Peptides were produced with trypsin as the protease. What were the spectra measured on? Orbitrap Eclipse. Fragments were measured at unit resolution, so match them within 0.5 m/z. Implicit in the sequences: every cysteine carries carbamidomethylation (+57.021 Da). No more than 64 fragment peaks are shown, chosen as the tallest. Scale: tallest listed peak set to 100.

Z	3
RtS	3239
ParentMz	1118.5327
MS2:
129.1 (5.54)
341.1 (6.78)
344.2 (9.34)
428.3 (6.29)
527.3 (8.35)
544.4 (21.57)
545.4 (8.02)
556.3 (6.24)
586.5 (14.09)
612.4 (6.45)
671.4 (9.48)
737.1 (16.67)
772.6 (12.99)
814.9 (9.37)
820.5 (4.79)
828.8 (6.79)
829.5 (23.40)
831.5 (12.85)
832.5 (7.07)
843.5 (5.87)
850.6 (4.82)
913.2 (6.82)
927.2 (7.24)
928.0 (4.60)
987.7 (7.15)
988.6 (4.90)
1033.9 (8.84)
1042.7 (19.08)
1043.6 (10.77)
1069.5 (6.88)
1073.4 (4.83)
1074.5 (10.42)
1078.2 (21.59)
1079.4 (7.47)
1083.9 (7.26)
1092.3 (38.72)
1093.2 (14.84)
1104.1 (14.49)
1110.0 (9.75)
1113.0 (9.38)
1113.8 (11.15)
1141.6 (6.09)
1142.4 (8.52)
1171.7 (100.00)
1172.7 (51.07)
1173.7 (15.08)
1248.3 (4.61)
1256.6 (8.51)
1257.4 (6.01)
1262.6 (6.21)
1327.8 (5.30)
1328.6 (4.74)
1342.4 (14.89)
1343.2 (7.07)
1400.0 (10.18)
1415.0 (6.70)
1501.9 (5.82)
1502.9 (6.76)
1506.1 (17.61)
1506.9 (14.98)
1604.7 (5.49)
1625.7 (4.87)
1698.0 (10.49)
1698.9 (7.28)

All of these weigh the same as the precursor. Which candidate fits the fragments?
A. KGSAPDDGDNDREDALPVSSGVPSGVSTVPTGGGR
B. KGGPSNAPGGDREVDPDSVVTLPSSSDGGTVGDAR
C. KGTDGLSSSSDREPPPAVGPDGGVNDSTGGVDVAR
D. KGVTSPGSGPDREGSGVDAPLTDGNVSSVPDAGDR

Which one? A, KGSAPDDGDNDREDALPVSSGVPSGVSTVPTGGGR.

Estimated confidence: firm
Fragment ions:
- b4, 344.2
- y6-NH3, 527.3
- y6, 544.4
- y6 13C, 545.4
- b6, 556.3
- y13^2+, 586.5
- b7, 671.4
- b14^2+, 737.1
- b15^2+, 772.6
- b16^2+, 828.8
- y9, 831.5
- y9 13C, 832.5
- b9, 843.5
- b18^2+, 927.2
- y11, 987.7
- y11 13C, 988.6
- b21-H2O^2+ or b21-NH3^2+, 1033.9
- b21^2+, 1042.7
- y12, 1074.5
- b22^2+, 1092.3
- prec-H2O^3+, 1113.0
- y24^2+, 1141.6
- y13, 1171.7
- y13 13C, 1172.7
- y26^2+, 1256.6
- y15, 1327.8
- y15 13C, 1328.6
- y28^2+, 1342.4
- y29^2+, 1400.0
- y16, 1415.0
- y17, 1501.9
- y17 13C, 1502.9
- y31^2+, 1506.1
- y19, 1698.0
- y19 13C, 1698.9